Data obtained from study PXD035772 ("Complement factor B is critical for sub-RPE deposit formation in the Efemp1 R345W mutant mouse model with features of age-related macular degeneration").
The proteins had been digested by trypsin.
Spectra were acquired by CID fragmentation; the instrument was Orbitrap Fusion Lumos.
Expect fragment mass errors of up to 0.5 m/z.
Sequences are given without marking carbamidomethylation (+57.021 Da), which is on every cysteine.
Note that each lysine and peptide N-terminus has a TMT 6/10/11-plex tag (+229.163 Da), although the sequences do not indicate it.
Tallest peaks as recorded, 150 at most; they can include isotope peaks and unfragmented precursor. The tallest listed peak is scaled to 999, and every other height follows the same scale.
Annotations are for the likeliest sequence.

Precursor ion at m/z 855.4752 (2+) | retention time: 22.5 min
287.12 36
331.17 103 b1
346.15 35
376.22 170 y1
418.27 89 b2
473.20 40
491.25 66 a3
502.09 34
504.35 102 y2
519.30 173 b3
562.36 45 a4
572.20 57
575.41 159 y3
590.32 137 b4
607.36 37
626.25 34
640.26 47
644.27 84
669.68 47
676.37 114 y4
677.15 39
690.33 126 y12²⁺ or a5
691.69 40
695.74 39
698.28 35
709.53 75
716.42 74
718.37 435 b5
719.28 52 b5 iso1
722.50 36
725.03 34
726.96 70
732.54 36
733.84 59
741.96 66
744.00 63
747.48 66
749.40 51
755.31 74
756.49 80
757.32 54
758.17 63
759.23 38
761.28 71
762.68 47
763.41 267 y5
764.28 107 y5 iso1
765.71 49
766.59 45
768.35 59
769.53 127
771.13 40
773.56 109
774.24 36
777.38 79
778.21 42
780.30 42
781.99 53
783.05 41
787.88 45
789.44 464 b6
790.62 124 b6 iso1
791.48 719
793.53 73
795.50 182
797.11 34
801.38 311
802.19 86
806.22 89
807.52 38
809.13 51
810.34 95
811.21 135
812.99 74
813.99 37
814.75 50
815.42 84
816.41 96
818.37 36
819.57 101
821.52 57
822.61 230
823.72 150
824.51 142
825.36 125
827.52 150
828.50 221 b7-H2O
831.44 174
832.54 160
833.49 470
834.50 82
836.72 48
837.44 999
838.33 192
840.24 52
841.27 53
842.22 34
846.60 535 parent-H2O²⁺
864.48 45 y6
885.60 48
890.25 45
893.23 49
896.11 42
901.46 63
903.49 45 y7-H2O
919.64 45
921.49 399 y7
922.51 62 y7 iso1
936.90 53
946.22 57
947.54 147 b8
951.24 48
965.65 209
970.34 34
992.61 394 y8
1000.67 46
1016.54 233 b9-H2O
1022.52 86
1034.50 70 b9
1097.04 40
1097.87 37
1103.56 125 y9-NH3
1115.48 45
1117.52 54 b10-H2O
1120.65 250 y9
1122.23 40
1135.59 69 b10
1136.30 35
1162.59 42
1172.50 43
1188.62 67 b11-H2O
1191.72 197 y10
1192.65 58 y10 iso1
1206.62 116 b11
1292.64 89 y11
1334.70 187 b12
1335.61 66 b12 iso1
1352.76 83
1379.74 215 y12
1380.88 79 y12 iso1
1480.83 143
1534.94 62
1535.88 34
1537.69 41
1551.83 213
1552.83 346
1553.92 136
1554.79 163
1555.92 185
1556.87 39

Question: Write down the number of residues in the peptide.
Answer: The peptide is 13 residues long.

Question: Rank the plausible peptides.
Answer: TSTAQAGTSTAQK
Posterior probability: 0.99

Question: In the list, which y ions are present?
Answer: y1, y2, y3, y4, y5, y6, y7, y8, y9, y10, y11 and y12.